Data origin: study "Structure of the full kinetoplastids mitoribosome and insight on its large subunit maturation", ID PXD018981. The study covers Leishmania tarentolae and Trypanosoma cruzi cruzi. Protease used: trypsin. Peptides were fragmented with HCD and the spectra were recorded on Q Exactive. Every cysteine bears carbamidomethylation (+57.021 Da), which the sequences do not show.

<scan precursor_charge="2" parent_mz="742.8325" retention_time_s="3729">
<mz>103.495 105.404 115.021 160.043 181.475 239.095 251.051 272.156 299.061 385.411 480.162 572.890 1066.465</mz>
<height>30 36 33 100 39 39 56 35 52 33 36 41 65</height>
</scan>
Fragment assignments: 1066.465 [y(10)]; 272.156 [b(3)]
Candidate sequences:
  ASLM(ox)PGEEASYADK (60%)
Neutral mass: 1483.650 Da